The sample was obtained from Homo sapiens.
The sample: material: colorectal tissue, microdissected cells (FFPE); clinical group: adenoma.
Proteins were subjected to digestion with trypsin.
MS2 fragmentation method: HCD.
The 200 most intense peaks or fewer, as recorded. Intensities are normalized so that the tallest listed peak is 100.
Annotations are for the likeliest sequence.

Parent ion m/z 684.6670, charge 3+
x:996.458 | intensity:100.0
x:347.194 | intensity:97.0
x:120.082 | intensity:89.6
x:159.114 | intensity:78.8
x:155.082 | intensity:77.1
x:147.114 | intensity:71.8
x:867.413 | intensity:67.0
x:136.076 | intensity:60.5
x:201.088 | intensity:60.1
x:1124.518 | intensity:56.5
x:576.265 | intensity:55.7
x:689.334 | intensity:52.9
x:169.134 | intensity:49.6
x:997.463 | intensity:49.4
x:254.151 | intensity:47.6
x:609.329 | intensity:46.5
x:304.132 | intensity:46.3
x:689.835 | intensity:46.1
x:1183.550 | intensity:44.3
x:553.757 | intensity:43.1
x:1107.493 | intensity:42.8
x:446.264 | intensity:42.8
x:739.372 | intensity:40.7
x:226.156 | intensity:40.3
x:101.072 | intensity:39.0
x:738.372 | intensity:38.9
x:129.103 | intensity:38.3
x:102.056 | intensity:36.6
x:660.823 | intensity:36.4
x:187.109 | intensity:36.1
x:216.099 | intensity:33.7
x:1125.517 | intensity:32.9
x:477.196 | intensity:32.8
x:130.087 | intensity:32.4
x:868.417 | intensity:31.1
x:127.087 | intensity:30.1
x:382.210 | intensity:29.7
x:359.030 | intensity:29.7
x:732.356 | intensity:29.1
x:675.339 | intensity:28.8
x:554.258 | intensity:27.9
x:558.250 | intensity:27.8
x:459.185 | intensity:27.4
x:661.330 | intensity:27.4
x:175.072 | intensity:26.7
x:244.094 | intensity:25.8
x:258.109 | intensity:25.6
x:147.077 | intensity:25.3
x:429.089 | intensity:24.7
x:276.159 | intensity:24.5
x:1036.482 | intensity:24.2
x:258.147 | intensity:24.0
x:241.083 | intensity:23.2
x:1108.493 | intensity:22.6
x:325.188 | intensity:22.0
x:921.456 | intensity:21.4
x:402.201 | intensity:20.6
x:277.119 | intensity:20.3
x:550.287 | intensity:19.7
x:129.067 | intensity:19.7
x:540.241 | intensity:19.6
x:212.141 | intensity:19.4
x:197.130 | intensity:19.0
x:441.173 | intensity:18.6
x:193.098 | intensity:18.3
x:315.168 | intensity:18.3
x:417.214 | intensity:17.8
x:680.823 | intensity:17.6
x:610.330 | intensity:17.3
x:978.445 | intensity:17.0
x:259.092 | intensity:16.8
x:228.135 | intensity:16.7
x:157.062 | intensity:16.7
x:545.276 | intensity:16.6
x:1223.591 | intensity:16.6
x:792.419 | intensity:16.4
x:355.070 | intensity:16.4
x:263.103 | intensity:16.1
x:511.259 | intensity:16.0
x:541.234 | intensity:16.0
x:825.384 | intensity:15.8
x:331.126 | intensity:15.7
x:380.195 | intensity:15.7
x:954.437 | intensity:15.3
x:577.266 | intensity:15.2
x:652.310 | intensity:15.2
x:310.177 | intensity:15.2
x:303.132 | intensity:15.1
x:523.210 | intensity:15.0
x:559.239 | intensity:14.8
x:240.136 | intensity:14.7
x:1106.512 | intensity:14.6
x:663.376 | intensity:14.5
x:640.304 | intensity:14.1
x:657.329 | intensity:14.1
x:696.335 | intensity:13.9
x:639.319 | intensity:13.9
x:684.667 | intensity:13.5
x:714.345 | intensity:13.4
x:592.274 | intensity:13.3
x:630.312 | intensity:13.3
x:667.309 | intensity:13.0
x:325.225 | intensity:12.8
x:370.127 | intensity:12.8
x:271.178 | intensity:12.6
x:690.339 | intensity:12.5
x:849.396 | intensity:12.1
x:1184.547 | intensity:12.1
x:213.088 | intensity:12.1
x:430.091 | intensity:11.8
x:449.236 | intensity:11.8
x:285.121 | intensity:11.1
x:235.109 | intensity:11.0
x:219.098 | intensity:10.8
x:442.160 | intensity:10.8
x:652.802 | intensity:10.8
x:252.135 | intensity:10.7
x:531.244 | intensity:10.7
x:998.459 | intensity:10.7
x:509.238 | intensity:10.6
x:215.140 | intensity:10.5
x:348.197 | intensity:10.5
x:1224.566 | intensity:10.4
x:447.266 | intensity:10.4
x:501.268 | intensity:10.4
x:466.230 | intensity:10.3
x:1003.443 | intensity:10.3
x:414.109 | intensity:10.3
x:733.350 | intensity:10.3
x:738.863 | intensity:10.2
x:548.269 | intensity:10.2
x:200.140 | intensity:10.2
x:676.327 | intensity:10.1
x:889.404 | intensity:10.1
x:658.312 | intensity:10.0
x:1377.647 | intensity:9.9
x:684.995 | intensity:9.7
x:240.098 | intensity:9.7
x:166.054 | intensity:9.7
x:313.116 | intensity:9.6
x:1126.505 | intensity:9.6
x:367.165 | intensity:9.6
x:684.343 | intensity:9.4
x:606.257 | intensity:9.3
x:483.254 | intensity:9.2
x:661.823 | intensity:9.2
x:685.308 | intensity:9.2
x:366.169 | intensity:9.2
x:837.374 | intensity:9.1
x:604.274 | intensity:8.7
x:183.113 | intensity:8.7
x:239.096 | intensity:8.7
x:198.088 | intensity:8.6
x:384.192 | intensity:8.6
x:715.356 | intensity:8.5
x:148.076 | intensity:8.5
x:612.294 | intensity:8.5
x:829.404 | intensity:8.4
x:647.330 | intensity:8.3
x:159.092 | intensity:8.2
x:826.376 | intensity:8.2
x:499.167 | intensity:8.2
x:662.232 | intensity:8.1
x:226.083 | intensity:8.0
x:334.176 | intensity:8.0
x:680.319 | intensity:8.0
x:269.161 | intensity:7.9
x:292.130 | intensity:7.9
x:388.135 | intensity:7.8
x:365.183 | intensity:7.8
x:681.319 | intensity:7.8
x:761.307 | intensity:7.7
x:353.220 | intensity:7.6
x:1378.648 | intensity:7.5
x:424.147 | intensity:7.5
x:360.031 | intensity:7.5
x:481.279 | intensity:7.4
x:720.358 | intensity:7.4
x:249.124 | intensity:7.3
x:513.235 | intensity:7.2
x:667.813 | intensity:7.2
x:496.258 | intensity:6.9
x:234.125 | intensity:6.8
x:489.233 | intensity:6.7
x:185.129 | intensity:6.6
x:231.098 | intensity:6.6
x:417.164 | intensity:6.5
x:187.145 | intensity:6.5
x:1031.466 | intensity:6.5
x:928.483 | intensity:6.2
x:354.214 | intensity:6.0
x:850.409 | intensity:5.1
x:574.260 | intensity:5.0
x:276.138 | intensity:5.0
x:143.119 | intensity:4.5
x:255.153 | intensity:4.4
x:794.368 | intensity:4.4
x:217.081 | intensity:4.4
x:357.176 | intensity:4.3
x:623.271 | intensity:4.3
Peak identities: 147.114 y1+, 276.159 y2+, 347.194 y3+, 446.264 y4+, 609.329 y5+, 738.372 y6+, 867.413 y7+, 996.458 y8+, 1124.518 y9+, 1223.591 y10+, 612.294 y10++, 660.823 y11++, 689.334 y12++, 738.863 y13++, 175.072 b2+, 477.196 b5+, 576.265 b6+, 675.339 b7+, 732.356 b8+, 829.404 b9+, 928.483 b10+, 129.103 y1-H2O+, 130.087 y1-NH3+, 258.147 y2-H2O+, 720.358 y6-H2O+, 849.396 y7-H2O+, 978.445 y8-H2O+, 1106.512 y9-H2O+, 1107.493 y9-NH3+, 553.757 y9-H2O++, 652.310 y11-NH3++, 680.823 y12-NH3++, 157.062 b2-H2O+, 244.094 b3-H2O+, 331.126 b4-H2O+, 459.185 b5-H2O+, 558.250 b6-H2O+, 559.239 b6-NH3+, 657.329 b7-H2O+, 658.312 b7-NH3+, 714.345 b8-H2O+, 147.077 a2+, 548.269 a6+, 684.667 p+++, 127.087 GP-CO internal, 155.082 GP internal, 169.134 PV-CO internal, 197.130 PV internal, 198.088 SQ-H2O internal, 200.140 QV-CO internal, 201.088 AE internal, 216.099 SQ internal, 228.135 QV internal, 231.098 EE-CO internal, 240.098 QE-H2O internal, 241.083 EE-H2O internal, 254.151 VGP internal, 258.109 QE internal, 259.092 EE internal, 285.121 SSQ-H2O internal, 303.132 SSQ internal, 315.168 SQV internal, 325.188 PVQ internal, 334.176 YVA internal, 353.220 VVGP internal, 357.176 VQE internal, 370.127 EEE-H2O internal, 382.210 GPVQ internal, 388.135 EEE internal, 402.201 SSQV internal, 101.072 immonium Q, 102.056 immonium E, 136.076 immonium Y, 255.153 VGP internal isotope, 348.197 y3+ isotope, 447.266 y4+ isotope, 554.258 y9-H2O++ isotope, 577.266 b6+ isotope, 610.330 y5+ isotope, 661.330 y11++ isotope, 681.319 y12-NH3++ isotope, 689.835 y12++ isotope, 690.339 y12++ 2nd isotope, 868.417 y7+ isotope, 997.463 y8+ isotope, 998.459 y8+ 2nd isotope, 1108.493 y9-NH3+ isotope, 1125.517 y9+ isotope
Proposed sequence: SSSSQVVGPVQEEEYVAEK
Certainty: high
Modifications: none
Elemental formula: C87H138N22O35
Protein match: A-kinase anchor protein 1, mitochondrial (AKAP1, Q92667)
Species: Homo sapiens
Neutral mass: 2050.979 Da
Order not shown by the fragments: S3-Q5